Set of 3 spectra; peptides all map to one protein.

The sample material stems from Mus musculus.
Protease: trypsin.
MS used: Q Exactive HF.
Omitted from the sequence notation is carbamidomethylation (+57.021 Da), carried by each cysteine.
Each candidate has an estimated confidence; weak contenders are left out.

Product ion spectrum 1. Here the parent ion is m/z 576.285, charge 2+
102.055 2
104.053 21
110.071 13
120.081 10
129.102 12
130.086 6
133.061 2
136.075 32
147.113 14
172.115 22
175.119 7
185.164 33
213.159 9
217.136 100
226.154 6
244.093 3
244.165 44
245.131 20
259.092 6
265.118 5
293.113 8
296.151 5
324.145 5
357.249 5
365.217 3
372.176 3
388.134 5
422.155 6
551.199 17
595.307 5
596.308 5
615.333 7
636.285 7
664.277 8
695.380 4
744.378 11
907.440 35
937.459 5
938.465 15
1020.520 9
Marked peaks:
| m/z | ion |
|---|---|
| 147.113 | y1 |
| 244.165 | y2 |
| 357.249 | y3 |
| 615.333 | y5 |
| 744.378 | y6 |
| 907.440 | y7 |
| 1020.520 | y8 |
| 245.131 | b2 |
| 129.102 | y1-H2O |
| 130.086 | y1-NH3 |
| 226.154 | y2-H2O |
| 217.136 | a2 |
| 259.092 | internal EE |
| 265.118 | internal YE-CO |
| 293.113 | internal YE |
| 372.176 | internal EEI |
| 388.134 | internal EEE |
| 422.155 | internal YEE |
| 551.199 | internal YEEE |
| 102.055 | imm. E |
| 104.053 | imm. M |
| 136.075 | imm. Y |
Top hit: MLYEEEIPK (prob. 99%)

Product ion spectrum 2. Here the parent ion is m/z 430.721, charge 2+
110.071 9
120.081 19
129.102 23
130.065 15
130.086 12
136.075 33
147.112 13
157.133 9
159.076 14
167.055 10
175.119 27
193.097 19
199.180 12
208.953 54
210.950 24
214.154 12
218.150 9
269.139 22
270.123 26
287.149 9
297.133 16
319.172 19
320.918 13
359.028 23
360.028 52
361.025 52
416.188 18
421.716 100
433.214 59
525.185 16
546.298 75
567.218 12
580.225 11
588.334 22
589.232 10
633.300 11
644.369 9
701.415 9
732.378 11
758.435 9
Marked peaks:
| m/z | ion |
|---|---|
| 175.119 | y1 |
| 319.172 | y3 |
| 433.214 | y4 |
| 546.298 | y5 |
| 732.378 | y6 |
| 416.188 | y4-NH3 |
| 297.133 | b2-H2O |
| 287.149 | a2 |
| 421.716 | prec-H2O²⁺ |
Top hit: QWLNSGR (prob. 99%)

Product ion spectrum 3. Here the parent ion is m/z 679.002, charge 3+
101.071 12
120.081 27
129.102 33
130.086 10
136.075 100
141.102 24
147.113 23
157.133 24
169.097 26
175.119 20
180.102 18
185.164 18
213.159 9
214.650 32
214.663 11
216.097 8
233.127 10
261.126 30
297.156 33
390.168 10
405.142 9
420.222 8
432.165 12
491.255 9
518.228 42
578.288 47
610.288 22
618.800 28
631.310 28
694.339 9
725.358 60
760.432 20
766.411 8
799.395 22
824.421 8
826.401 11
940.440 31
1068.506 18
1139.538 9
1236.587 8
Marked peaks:
| m/z | ion |
|---|---|
| 175.119 | y1 |
| 420.222 | y4 |
| 491.255 | y5 |
| 578.288 | y6 |
| 725.358 | y7 |
| 826.401 | y8 |
| 940.440 | y9 |
| 1068.506 | y10 |
| 1139.538 | y11 |
| 1236.587 | y12 |
| 618.800 | y12²⁺ |
| 261.126 | b2 |
| 390.168 | b3 |
| 518.228 | b4 |
| 631.310 | b5 |
| 799.395 | b7 |
| 610.288 | y12-NH3²⁺ |
| 694.339 | y14-NH3²⁺ |
| 233.127 | a2 |
| 141.102 | internal PA-CO |
| 169.097 | internal PA |
| 216.097 | internal NT |
| 297.156 | internal PAQ |
| 405.142 | internal M(+15.99)EQ |
| 101.071 | imm. Q |
| 120.081 | imm. F |
Top hit: IM(+15.99)EQIPAPAQNTFSASSAR (prob. 99%)

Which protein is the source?
Protein phosphatase 1 regulatory subunit 12B (Ppp1r12b, Q8BG95).

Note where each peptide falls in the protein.
QWLNSGR (201-207), MLYEEEIPK (338-346), IMEQIPAPAQNTFSASSAR (399-417).

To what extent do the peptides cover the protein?
The covered part amounts to 35 of 976 residues (4%).